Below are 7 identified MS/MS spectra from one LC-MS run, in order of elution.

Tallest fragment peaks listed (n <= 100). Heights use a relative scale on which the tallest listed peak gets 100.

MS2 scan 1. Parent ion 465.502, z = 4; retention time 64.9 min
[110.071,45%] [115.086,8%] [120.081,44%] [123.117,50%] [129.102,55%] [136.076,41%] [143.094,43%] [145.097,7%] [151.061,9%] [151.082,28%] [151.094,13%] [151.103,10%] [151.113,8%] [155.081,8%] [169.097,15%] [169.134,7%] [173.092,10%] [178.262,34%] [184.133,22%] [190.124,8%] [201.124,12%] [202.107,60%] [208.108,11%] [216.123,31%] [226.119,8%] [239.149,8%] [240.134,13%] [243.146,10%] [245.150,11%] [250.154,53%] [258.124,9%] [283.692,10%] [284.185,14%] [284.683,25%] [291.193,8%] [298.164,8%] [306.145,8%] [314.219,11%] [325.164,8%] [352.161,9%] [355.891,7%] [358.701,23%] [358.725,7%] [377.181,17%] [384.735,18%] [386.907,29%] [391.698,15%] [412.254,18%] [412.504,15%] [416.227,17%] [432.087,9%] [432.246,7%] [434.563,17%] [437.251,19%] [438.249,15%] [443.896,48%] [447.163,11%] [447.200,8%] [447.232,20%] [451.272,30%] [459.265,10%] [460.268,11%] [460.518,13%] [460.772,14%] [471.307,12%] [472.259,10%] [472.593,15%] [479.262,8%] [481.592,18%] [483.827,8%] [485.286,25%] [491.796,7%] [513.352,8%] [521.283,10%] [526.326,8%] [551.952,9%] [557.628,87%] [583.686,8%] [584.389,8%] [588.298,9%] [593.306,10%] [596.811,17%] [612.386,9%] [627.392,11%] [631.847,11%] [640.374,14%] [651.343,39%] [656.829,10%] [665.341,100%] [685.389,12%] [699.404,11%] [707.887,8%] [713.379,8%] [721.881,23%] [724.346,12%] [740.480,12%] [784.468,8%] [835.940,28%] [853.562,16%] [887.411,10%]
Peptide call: VRSKIAEYMNHLIDIG 90%
Order taken from the database: V1-K4, A6-E7, Y8-N10, I13-D14, I15-G16
Annotation:
110.071  Imm-H
120.081  b2-NH3^2
136.076  Imm-Y
239.149  b2-NH3
283.692  b5-H2O^2
284.185  b5-NH3^2
443.896  b11^3
471.307  b4
479.262  internal-HLID
481.592  b12^3
557.628  b14^3
584.389  b5
588.298  b10-NH3^2
596.811  b10^2
656.829  b11-NH3^2
665.341  b11^2
721.881  b12^2
784.468  b7
835.940  b14^2

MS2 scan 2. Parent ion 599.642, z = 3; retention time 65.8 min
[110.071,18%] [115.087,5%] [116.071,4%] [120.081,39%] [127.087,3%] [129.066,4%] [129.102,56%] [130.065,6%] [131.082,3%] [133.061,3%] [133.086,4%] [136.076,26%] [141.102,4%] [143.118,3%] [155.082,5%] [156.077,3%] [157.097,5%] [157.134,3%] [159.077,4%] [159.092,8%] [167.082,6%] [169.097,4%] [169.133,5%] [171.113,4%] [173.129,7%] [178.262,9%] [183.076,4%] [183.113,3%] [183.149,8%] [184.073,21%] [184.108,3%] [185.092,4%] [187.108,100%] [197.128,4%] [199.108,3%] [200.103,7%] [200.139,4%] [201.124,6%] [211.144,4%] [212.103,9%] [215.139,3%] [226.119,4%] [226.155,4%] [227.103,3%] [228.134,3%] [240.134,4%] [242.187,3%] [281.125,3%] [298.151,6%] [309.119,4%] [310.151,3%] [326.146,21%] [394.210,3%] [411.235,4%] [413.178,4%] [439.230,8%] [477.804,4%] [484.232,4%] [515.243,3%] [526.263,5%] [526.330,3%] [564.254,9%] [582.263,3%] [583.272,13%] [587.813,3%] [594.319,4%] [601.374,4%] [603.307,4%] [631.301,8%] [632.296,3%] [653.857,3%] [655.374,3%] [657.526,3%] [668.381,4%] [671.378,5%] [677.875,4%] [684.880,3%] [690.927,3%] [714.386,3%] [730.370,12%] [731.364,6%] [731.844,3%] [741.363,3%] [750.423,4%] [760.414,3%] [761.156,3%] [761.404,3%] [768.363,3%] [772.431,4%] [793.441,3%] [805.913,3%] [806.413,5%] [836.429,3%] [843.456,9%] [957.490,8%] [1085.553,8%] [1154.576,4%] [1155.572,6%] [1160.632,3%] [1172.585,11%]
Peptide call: AQFHFVLNQSPNNIPA 99%
From protein: RNA polymerase-associated protein CTR9 homolog (CTR9, Q6PD62); Position in protein: 150-165; Order taken from the database: A1-Q2, F3-H4, P11-I14, P15-A16
Annotation:
110.071  Imm-H
120.081  Imm-F
169.097  y2-H2O
183.076  b2-NH3
187.108  y2
200.103  b2
326.146  internal-PNN
413.178  internal-SPNN
439.230  internal-PNNI
484.232  b4
603.307  a5
631.301  b5
730.370  b6
805.913  b14^2
806.413  b14^2 M+1
843.456  b7
957.490  b8
1085.553  b9
1154.576  b10-H2O
1155.572  b10-NH3
1172.585  b10

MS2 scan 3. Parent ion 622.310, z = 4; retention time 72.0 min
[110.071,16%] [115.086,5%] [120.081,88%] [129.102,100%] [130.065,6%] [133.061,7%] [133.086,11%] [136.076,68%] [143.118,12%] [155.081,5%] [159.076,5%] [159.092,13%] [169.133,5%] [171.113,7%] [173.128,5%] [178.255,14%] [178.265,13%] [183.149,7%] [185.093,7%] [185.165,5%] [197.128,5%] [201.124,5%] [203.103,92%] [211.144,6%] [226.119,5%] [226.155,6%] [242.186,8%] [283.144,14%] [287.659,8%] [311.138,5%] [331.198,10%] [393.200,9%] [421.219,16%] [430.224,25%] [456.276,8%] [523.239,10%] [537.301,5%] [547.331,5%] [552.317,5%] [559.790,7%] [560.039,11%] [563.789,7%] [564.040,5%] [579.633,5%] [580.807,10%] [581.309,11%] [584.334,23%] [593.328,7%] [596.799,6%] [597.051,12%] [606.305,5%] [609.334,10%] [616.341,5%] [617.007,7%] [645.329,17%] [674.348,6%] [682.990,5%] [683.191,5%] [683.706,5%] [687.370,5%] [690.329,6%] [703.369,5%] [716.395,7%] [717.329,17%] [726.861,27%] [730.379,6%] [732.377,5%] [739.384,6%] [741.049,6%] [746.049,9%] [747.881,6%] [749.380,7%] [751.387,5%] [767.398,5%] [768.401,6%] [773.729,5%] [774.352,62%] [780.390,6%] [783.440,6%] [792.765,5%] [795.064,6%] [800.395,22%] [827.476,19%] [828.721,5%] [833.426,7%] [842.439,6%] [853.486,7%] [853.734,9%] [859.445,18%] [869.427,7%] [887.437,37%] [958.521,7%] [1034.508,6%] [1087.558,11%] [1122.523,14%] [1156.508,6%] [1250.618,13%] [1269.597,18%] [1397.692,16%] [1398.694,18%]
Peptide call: GPRQYDGIFYEFRSYYLKPS 90%
From protein: Protein NipSnap homolog 3A (NIPSNAP3A, Q9UFN0); Position in protein: 28-47; Order taken from the database: G1-P2, R3-D6, F12-L17, P19-S20
Annotation:
120.081  Imm-F
136.076  Imm-Y
155.081  b2
185.093  y2-H2O
203.103  y2
331.198  y3
580.807  y9^2
581.309  y9^2 M+1
645.329  y10^2
717.329  b6
726.861  y11^2
774.352  b7
800.395  y12^2
859.445  a8
869.427  b8-H2O
887.437  b8
1034.508  b9

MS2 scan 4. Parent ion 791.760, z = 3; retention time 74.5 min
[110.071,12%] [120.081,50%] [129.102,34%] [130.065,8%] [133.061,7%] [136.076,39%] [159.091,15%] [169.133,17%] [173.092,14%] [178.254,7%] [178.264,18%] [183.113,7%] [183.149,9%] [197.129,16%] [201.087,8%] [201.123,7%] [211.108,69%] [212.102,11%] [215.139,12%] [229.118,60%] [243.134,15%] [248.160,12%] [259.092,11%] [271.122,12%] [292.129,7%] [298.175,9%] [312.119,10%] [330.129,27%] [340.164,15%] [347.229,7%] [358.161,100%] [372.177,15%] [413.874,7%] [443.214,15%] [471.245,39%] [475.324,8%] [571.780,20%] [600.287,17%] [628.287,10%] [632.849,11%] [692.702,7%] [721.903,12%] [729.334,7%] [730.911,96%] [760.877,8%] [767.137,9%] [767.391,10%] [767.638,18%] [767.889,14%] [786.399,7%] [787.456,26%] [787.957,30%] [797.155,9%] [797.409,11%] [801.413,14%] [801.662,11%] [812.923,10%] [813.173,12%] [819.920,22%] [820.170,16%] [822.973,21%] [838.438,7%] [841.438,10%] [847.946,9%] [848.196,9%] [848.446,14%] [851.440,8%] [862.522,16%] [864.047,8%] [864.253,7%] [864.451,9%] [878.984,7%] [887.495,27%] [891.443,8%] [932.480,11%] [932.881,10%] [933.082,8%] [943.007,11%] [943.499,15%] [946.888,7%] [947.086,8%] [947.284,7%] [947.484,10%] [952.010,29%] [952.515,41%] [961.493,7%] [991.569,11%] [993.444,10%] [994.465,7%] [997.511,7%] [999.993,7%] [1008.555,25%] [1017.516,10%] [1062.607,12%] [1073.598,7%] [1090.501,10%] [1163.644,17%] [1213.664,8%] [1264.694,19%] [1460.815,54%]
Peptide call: [Acetyl]-SVELEEALPVTTAEGMAKKVTK 99%
From protein: Histone H1.10 (H1-10, Q92522); Position in protein: 2-23; Order taken from the database: S1-V2, P9-V10, G15-K18, T21-K22
Annotation:
129.102  y1-H2O
169.133  internal-PV-CO
173.092  internal-TA
197.129  internal-PV
201.087  internal-EA
201.123  a2
211.108  b2-H2O
215.139  internal-EL-CO
229.118  b2
243.134  internal-EL
248.160  y2
259.092  internal-EE
298.175  internal-PVT
312.119  internal-EEA-H2O
330.129  internal-EEA
347.229  y3
358.161  b3
372.177  internal-ELE
443.214  internal-LEEA
471.245  b4
475.324  y4
600.287  b5
632.849  y12^2
721.903  y14-H2O^2
729.334  b6
730.911  y14^2
787.456  y15^2
787.957  y15^2 M+1
822.973  y16^2
862.522  y8
878.984  y17-NH3^2
887.495  y17^2
943.007  y18-H2O^2
943.499  y18-NH3^2
952.010  y18^2
952.515  y18^2 M+1
991.569  y9
1008.555  y19^2
1062.607  y10
1163.644  y11
1264.694  y12
1460.815  y14

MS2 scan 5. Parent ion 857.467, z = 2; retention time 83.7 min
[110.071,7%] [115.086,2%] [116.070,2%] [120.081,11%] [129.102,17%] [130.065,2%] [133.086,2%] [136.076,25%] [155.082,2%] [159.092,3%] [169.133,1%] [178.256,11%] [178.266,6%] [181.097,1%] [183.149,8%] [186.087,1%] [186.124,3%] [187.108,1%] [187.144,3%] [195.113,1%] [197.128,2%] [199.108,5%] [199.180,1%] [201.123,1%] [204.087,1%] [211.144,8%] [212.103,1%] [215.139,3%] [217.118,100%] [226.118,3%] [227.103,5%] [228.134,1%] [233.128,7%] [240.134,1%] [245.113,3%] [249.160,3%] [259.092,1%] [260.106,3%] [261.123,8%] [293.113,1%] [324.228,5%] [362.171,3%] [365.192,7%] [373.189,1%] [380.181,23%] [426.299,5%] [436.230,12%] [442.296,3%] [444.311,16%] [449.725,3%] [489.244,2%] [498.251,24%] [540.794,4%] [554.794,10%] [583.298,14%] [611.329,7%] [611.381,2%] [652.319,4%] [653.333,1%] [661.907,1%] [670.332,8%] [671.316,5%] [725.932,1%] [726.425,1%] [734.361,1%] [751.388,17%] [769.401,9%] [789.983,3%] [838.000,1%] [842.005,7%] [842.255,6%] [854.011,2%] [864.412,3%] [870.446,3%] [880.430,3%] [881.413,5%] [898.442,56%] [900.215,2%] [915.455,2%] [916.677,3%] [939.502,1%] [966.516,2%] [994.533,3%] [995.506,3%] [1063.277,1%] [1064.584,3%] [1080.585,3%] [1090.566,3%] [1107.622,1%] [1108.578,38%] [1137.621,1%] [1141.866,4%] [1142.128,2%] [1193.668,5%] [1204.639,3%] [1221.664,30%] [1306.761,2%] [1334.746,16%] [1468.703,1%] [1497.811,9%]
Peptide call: NLHAFSVEPLLIYPT 99%
From protein: Procollagen galactosyltransferase 1 (COLGALT1, Q8NBJ5); Position in protein: 545-559; Order taken from the database: N1-L2, P14-T15
Annotation:
110.071  Imm-H
120.081  Imm-F
136.076  Imm-Y
183.149  internal-PL-CO
187.108  internal-SV
199.108  y2-H2O
211.144  internal-PL
217.118  y2
227.103  internal-EP
228.134  b2
233.128  internal-YP-CO
261.123  internal-YP
324.228  internal-PLL
362.171  y3-H2O
365.192  b3
380.181  y3
436.230  b4
449.725  b8^2
489.244  b9-H2O^2
498.251  b9^2
554.794  b10^2
583.298  b5
611.329  b11^2
652.319  b6-H2O
670.332  b6
751.388  b7-H2O
769.401  b7
870.446  a8
880.430  b8-H2O
881.413  b8-NH3
898.442  b8
1080.585  a10
1090.566  b10-H2O
1108.578  b10
1193.668  a11
1204.639  b11-NH3
1221.664  b11
1334.746  b12
1497.811  b13

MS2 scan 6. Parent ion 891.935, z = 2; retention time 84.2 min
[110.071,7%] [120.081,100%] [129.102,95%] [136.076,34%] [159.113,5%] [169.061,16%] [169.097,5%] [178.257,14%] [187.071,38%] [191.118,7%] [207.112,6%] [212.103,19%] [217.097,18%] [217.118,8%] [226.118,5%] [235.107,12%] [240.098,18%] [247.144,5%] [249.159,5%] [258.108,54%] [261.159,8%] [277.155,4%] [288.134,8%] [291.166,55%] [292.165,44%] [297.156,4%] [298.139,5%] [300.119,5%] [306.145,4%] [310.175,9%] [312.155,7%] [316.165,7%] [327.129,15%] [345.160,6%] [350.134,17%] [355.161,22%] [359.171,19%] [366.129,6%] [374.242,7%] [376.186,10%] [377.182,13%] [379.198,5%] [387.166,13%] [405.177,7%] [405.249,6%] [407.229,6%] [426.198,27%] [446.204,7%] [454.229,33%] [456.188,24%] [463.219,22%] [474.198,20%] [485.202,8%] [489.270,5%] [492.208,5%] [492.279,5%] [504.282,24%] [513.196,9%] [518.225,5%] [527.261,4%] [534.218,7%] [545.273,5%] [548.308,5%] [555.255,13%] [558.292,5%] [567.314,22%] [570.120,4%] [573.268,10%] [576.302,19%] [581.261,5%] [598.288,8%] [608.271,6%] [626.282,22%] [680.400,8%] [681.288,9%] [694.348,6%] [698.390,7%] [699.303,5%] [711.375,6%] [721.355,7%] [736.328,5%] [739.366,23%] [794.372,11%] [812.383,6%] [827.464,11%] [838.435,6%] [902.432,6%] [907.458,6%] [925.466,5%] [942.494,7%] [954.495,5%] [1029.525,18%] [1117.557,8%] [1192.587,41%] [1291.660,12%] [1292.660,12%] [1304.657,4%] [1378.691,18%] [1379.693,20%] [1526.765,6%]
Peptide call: EGAFSVYSDFLLYKSG 99%
From protein: Cathepsin B (CTSB, P07858); Position in protein: 250-265; Order taken from the database: E1-G2, K14-G16
Annotation:
120.081  Imm-F
136.076  Imm-Y
169.061  b2-H2O
187.071  b2
240.098  b3-H2O
258.108  b3
288.134  internal-AFS-H2O
291.166  y3
306.145  internal-AFS
350.134  internal-SDF
366.129  internal-YSD
374.242  internal-FLL
376.186  internal-DFL
377.182  a4
379.198  internal-YKS
387.166  b4-H2O
405.177  b4
405.249  internal-LYK
454.229  y4
463.219  internal-SDFL
474.198  b5-H2O
489.270  internal-DFLL
492.208  b5
492.279  internal-LYKS
513.196  internal-YSDF
567.314  y5
573.268  b6-H2O
680.400  y6
736.328  b7-H2O
827.464  y7
925.466  y8-NH3
942.494  y8
1029.525  y9
1192.587  y10
1291.660  y11
1292.660  y11 M+1
1378.691  y12
1379.693  y12 M+1

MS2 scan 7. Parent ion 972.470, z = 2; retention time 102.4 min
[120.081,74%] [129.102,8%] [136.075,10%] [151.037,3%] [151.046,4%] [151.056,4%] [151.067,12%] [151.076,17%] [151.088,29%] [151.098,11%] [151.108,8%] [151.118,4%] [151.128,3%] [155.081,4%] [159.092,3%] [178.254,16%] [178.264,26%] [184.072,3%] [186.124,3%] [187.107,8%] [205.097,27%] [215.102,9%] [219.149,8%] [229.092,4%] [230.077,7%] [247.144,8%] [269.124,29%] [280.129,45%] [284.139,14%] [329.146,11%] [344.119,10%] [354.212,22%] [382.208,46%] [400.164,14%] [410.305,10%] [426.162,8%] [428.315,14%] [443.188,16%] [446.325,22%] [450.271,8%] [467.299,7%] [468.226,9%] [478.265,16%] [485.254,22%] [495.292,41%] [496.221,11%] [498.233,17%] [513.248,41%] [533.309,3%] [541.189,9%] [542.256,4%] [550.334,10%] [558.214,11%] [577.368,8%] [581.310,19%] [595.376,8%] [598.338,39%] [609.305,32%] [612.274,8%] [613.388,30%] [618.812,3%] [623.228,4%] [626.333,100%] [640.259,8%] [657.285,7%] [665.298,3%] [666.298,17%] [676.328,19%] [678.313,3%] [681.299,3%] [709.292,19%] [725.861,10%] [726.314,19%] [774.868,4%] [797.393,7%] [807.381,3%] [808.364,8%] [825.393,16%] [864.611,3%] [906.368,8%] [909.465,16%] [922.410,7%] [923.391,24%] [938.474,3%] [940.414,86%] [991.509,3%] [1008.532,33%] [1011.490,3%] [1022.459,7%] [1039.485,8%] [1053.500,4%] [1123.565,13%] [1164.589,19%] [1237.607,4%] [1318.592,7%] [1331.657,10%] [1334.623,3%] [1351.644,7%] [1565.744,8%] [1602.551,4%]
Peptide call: MPGNIIPWVDNNVDVFGG 99%
From protein: Neuronal pentraxin-2 (NPTX2, P47972); Position in protein: 398-415; Order taken from the database: M1-N4, P7-W8, V13-D14, F16-G18
Annotation:
120.081  Imm-F
159.092  Imm-W
269.124  internal-PGN
280.129  y3
329.146  internal-VDN
344.119  internal-DNN
382.208  internal-PGNI
400.164  b4
443.188  internal-VDNN
485.254  a5
495.292  internal-PGNII
496.221  b5-NH3
498.233  internal-PWVD
513.248  b5
598.338  a6
609.305  b6-NH3
612.274  internal-PWVDN
626.333  b6
726.314  internal-PWVDNN
909.465  b8
991.509  b9-NH3
1008.532  b9
1123.565  b10
1237.607  b11
1318.592  y12
1334.623  b12-NH3
1351.644  b12
1565.744  b14

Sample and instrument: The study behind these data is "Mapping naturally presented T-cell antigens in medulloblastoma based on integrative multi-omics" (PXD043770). Material from Homo sapiens was analysed. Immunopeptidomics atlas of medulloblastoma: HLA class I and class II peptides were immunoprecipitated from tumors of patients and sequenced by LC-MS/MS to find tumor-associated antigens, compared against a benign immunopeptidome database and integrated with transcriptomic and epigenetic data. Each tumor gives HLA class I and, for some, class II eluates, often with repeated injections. Sample conditions: material: brain tumor tissue; clinical group: medulloblastoma; extract: HLA class II immunoprecipitation (Tü39 and L243). The spectra come from peptides that were not subjected to protease digestion. MS/MS on Orbitrap Fusion Lumos, fragmentation by HCD.